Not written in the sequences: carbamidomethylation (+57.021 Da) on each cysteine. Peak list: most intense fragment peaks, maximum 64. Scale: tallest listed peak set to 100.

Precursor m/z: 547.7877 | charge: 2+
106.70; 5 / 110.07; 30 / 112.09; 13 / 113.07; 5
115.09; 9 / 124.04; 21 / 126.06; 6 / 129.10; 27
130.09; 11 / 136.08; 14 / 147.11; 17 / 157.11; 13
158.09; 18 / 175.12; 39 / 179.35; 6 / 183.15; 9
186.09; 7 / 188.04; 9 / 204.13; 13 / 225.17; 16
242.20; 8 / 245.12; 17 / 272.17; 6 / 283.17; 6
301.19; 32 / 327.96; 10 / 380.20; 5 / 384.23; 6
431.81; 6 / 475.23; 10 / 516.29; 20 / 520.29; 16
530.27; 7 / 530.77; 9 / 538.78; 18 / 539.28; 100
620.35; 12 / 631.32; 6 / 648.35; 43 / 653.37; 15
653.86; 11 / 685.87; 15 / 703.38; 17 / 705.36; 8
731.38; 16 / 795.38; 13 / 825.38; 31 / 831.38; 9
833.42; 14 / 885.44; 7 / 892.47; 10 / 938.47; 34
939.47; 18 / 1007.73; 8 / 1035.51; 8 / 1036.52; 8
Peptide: RLSYQGQSR
Posterior probability: 99%
Alternative assignments: none close
Molecular formula: C45H75N17O15
Mass error: -1.8 ppm
Matched intensity: 47%
Cleavages seen: 7 of 8
From protein: Specifically androgen-regulated gene protein (SARG, Q9BW04)
Location: 558-566
Species: Homo sapiens
Precursor neutral mass: 1093.561 Da
Stretches of unproven order: S3-Y4
What each peak is:
112.09: immonium R-NH3
136.08: immonium Y
157.11: y1-H2O
158.09: y1-NH3
175.12: y1
186.09: internal QG
242.20: a2
245.12: y2-NH3
520.29: b4
538.78: precursor-H2O++
539.28: precursor-NH3++
620.35: a5
631.32: b5-NH3
648.35: b5
705.36: b6
825.38: y7
833.42: b7
938.47: y8

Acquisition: The sample analysed here came from Homo sapiens. Sample details: strain: VCaP; material: prostate cancer cell line. Digestion: trypsin. The spectra come from Q Exactive Plus, and fragmentation was by HCD.